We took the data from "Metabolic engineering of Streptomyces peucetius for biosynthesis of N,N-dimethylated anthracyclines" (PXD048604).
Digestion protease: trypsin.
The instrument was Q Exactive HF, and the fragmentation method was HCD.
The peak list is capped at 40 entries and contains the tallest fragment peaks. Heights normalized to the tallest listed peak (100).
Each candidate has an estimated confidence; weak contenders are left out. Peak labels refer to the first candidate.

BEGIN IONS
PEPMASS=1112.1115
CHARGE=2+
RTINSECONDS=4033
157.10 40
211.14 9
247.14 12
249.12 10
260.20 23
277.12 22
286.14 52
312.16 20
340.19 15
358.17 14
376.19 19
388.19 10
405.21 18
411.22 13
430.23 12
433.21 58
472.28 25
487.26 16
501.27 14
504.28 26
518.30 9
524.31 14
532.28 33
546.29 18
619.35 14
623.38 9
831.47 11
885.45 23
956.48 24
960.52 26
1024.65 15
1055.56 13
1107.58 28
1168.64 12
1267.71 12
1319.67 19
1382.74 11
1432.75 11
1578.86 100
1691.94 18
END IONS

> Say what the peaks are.
260.20 (y_2); 472.28 (y_4); 619.35 (y_5); 885.45 (y_7); 956.48 (y_8); 1382.74 (y_12); 1578.86 (y_14); 1691.94 (y_15); 157.10 (b_2); 286.14 (b_3); 433.21 (b_4); 532.28 (b_5); 405.21 (a_4); 504.28 (a_5); 211.14 (internal-LP); 247.14 (internal-FV); 249.12 (internal-EF-28); 277.12 (internal-EF); 312.16 (internal-PVD); 358.17 (internal-VEF-18); 376.19 (internal-VEF); 411.22 (internal-PVDV); 524.31 (internal-PVDVL); 623.38 (internal-PVDVLV)

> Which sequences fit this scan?
* GVEFVLPVDVLVAHEFPDLK: 99%